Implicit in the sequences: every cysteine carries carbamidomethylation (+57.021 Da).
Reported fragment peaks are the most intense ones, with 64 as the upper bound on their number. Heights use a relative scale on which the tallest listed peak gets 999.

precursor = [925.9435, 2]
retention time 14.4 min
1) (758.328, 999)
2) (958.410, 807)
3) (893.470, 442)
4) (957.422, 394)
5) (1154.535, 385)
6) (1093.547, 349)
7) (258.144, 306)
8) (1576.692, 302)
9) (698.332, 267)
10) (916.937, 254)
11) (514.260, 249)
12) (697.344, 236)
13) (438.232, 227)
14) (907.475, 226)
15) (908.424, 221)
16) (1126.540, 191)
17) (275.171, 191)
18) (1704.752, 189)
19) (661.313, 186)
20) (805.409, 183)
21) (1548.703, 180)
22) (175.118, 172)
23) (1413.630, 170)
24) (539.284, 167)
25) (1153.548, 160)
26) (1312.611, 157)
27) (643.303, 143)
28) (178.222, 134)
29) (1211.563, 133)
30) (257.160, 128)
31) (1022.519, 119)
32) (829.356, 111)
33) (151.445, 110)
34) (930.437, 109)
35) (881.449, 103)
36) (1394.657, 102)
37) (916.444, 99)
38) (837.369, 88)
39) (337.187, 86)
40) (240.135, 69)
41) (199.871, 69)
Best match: LREDEN[Deamidated]AEPVGTTYQK (prob. 99%)
Theoretical neutral mass: 1849.8694 Da
Share of listed intensity explained: 73%
Backbone bonds with an ion: 11 of 15
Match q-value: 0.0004
From protein: Drebrin (DBN1, Q16643)
Protein's organism: Homo sapiens
Precursor neutral mass: 1849.872 Da
Fragment assignments: 758.33 (b6+); 958.41 (b8+); 893.47 (y8+); 1154.54 (b10+); 1093.55 (y10+); 258.14 (y2-NH3+); 1576.69 (b14+); 698.33 (b13-H2O++); 916.94 (precursor-H2O++); 514.26 (b4+); 697.34 (y6+); 438.23 (y3+); 1126.54 (a10+); 275.17 (y2+); 1704.75 (b15+); 1548.70 (a14+); 1413.63 (b13+); 539.28 (y4+); 1312.61 (b12+); 643.30 (b5+); 1211.56 (b11+); 257.16 (y2-H2O+); 1022.52 (y9+); 829.36 (b7+)

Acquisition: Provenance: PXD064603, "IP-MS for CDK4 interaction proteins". Derived from Homo sapiens. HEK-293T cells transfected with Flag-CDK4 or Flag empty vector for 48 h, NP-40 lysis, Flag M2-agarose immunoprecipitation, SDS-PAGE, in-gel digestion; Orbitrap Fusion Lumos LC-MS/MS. Sample conditions: strain: HEK-293T; material: cells; genotype: Flag-CDK4 overexpression; treatment: anti-Flag immunoprecipitation; time: 48 h after transfection; extract: Flag M2-agarose pull-down, SDS-PAGE. Protein cleavage by trypsin. Acquired on Orbitrap Fusion Lumos with HCD.